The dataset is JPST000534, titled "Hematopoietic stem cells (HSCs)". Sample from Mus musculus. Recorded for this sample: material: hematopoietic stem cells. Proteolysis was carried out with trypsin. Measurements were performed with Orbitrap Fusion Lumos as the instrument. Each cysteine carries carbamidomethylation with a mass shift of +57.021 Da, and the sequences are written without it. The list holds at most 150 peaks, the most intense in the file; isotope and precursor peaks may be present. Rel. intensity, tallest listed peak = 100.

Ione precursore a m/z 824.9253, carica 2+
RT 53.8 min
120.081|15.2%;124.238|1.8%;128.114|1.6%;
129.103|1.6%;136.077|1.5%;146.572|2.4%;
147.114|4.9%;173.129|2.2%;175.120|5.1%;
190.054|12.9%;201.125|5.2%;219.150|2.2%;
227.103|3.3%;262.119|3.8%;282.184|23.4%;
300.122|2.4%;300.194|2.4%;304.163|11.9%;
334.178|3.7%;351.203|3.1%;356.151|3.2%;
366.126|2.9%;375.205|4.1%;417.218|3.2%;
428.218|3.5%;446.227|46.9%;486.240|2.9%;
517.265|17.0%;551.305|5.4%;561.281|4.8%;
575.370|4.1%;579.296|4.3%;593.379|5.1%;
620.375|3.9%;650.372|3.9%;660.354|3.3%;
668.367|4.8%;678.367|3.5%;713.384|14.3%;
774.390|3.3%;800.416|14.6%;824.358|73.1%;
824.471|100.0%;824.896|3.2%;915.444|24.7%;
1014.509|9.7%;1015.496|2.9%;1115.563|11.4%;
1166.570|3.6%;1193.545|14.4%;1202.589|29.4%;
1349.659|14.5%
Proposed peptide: LSVFSTVDSPVAPSDK (0.99)
PTMs: none; Elemental formula: C73H117N17O26; Monoisotopic mass: 1647.8356 Da; Taxon: Mus musculus; Neutral mass: 1647.836 Da; Order not fixed by the main ion series: L1-S2, P10-V11, P13-D15
Assignments: 120.081 [imm F], 129.103 [y1-H2O], 147.114 [y1], 173.129 [a2], 201.125 [b2], 282.184 [b3-H2O], 300.122 [internal DSP], 300.194 [b3], 334.178 [internal SVF], 428.218 [y4-H2O], 446.227 [y4], 517.265 [y5], 713.384 [y7], 800.416 [y8], 915.444 [y9], 1014.509 [y10], 1015.496 [b10-H2O], 1115.563 [y11], 1202.589 [y12], 1349.659 [y13]